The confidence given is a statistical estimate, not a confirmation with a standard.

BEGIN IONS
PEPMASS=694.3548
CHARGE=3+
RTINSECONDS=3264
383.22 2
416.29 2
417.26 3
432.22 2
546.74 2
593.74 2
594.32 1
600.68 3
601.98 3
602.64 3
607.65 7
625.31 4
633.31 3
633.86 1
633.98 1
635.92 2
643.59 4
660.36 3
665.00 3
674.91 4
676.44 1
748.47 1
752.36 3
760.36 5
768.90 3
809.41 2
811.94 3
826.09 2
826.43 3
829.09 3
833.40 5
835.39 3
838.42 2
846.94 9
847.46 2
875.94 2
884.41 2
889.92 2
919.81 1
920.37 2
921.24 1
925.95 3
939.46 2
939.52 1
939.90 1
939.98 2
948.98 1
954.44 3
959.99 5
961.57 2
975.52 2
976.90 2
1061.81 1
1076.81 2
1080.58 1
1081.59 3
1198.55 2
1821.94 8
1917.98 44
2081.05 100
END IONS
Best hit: YPQASESYRDHALFLVGK, probability 0.90
Modified residues: none
Formula: C95H141N25O28
Theoretical neutral mass: 2080.0378 Da
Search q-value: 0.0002
Protein's organism: Flavobacterium johnsoniae
Peaks accounted for:
* 416.29 = y4
* 676.44 = y6
* 846.94 = y15^2
* 607.65 = y16^3
* 1917.98 = y17
* 833.40 = b14^2
* 889.92 = b15^2
* 939.46 = b16^2
* 838.42 = y15-17^2
* 2081.05 = prec

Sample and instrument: The material is from Flavobacterium johnsoniae. Experimental condition: medium: CYE medium. Protease for the digest: trypsin. Data were collected on timsTOF Pro.